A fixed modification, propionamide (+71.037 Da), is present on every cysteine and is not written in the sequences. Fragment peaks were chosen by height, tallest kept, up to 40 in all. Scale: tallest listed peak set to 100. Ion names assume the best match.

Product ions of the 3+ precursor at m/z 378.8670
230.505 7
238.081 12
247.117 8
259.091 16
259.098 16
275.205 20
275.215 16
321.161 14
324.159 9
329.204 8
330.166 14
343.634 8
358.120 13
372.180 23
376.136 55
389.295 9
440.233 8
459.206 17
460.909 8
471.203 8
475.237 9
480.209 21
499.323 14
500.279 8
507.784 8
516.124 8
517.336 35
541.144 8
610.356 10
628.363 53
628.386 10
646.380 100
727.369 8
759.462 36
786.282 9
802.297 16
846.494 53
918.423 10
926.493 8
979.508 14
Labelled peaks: y5 (646.380), y5-H2O (628.363), y7 (846.494), y6 (759.462), y4 (517.336), y2 (275.205), int SIEE (459.206), int EE (259.091), y4-H2O (499.323), int SIE (330.166), b3-H2O (358.120), b4-H2O (471.203)
Proposed peptide: NCSIEEIKK (confident)
Chemical formula: C47H83N13O17S
Calculated monoisotopic mass: 1133.5751 Da
Cleavages seen: 5 of 8
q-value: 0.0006
Source protein: Caspase activity and apoptosis inhibitor 1 (CAAP1, Q9H8G2)
Taxon: Homo sapiens
Neutral mass: 1133.579 Da
Order not fixed by the main ion series: N1-C2, E6-I7

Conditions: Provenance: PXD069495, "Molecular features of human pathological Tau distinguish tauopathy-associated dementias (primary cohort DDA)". Taxon: Homo sapiens. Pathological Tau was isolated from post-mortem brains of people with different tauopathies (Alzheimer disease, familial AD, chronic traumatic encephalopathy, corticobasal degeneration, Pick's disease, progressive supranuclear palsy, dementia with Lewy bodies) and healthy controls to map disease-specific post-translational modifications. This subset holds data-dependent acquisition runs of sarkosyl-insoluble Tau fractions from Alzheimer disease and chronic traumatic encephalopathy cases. Sample conditions: material: cerebral cortex; clinical group: chronic traumatic encephalopathy; extract: sarkosyl-insoluble fraction. Digest: trypsin. Measurements were performed with timsTOF Pro as the instrument.